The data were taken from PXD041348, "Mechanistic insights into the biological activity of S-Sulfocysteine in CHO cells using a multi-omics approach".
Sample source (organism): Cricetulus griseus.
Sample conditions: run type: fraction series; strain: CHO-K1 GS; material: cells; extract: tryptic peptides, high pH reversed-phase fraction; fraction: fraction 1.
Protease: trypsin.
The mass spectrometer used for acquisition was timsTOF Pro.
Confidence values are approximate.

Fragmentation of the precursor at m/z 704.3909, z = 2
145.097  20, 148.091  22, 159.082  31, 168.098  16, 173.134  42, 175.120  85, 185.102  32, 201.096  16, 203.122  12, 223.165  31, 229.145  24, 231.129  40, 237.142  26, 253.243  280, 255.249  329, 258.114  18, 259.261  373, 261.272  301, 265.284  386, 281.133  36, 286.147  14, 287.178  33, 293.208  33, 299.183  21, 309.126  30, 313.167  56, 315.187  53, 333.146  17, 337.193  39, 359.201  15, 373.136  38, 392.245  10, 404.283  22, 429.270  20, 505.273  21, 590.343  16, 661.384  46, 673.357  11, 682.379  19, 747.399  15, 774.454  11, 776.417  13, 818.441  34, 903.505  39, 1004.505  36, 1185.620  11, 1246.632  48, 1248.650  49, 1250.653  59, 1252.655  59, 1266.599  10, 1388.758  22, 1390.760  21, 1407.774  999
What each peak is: parent = 1407.774; y_1 = 175.120; b_4 = 661.384; b_6 = 903.505; y_9 = 1004.505; y_7 = 818.441; b_1 = 404.283; y_4 = 505.273; b_3 = 590.343; y_6 = 747.399; y_2-NH3 = 286.147; b_5 = 774.454
Sequences that fit: {"[TMTpro]-VGEAIETTQR": 0.90}
Mods: a TMTpro tag on the N-terminus | Chemical formula: C53[13C]7H103N15[15N]2O21 | Error: -1.2 ppm | Share of listed intensity explained: 33% | Cleavages seen: 6 of 9 | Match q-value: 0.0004 | Stretches of unproven order: G2-E3, T7-Q9